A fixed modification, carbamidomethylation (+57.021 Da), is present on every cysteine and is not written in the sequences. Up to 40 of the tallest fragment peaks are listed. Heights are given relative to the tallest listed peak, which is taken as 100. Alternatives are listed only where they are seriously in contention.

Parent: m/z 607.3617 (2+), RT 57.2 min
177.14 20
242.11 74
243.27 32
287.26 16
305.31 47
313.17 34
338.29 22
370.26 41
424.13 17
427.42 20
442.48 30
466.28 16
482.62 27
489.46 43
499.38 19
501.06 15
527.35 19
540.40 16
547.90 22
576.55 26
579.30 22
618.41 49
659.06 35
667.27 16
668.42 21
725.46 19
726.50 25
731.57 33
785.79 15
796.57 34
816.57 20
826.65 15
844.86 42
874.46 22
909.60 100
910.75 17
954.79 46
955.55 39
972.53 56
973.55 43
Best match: LQQLIEALKGT (near certain, 99%)
Modified residues: none
Molecular formula: C54H96N14O17
Calculated mass: 1212.7078 Da
Mass error: +0.9 ppm
Intensity explained: 58%
Measured neutral mass: 1212.709 Da
Residues whose order the peaks leave open: L1-Q2
Annotation:
177.14 → y2
305.31 → y3
489.46 → y5
618.41 → y6
731.57 → y7
844.86 → y8
972.53 → y9
242.11 → b2
370.26 → b3
725.46 → b6
796.57 → b7
909.60 → b8
547.90 → b10²⁺
287.26 → y3-H2O
826.65 → y8-H2O
466.28 → b4-NH3
579.30 → b5-NH3
910.75 → b8 13C
973.55 → y9 13C

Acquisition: Origin (species): Sus scrofa domesticus. Recorded for this sample: strain: Pietrain; material: epididymal spermatozoa; health: mature fertile; fraction: gel band 16; extract: SDS extraction, SDS-PAGE in-gel tryptic digest. Proteins were digested with trypsin. For these measurements the instrument was LTQ Orbitrap Velos and fragmentation was done by CID. Fragment masses are of low resolution, good to about 0.5 m/z.